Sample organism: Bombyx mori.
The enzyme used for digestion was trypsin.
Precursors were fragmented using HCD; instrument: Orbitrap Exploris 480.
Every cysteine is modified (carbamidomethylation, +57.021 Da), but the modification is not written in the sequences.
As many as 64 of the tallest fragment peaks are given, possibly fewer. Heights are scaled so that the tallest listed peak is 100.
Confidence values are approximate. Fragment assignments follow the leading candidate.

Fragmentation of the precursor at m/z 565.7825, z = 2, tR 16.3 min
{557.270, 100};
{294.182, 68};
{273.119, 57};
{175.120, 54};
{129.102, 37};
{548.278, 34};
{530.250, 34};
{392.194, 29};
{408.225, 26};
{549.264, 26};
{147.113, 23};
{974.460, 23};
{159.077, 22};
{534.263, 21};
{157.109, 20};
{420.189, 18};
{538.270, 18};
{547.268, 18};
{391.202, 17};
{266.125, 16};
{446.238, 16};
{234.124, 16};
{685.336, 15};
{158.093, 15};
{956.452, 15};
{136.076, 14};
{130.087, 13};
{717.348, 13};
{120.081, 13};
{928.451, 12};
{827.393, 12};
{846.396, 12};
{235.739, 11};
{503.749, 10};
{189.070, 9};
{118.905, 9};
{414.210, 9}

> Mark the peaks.
y(1)+ +R (175.120), y(4)+ +AAE (446.238), y(7)+ +AAE (717.348), y(8)+ +E (846.396), y(9)+ +Q (974.460), b(3)+ +RQE (414.210), b(6)+ +AAE (685.336), b(8)+ +AA (827.393), b(9)+ +E (956.452), y(1)-H2O+ (157.109), y(1)-NH3+ (158.093), b(5)-H2O+ (538.270), a(9)+ (928.451), precursor-NH3++ (557.270)

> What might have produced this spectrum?
RQEAAEAAER
Estimated probability: 99%

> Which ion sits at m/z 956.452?
The signal at m/z 956.452 is annotated b(9)+: the first 9 residues (RQEAAEAAE), charge 1+.

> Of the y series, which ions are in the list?
y1, y4, y7, y8 and y9.

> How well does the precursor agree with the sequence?
The calculated value is m/z 565.7811, and the resulting error is +2.5 ppm.